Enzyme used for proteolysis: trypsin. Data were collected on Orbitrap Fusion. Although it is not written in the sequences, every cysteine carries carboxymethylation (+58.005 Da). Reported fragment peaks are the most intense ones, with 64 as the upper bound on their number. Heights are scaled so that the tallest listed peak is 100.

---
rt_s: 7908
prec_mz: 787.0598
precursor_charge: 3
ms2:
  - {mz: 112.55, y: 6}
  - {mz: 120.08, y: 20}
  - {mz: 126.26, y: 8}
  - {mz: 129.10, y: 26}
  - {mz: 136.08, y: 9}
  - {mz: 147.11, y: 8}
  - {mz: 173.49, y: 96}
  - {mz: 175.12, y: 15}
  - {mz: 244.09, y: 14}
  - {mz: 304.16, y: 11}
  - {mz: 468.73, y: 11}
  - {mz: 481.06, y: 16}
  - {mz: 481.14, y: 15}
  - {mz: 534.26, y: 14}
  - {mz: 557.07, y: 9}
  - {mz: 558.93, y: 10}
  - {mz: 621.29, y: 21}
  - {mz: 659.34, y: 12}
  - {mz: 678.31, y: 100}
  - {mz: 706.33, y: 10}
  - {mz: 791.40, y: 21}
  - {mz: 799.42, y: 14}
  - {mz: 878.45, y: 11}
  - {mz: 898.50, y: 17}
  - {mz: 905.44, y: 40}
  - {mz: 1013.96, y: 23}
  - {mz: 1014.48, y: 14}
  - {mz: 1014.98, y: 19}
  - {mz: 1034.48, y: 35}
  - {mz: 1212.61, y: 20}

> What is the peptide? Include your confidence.
LKDEIAEVANEIENLGSTEER
Estimated confidence: 0.99
Alternatives: -

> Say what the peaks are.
{"y1+": 175.12, "internal-NE": 244.09, "y2+": 304.16, "y4+": 534.26, "y5+": 621.29, "y6+": 678.31, "y7+": 791.40, "b7+": 799.42, "b8+": 898.50, "y8+": 905.44, "y9+": 1034.48, "b11+": 1212.61}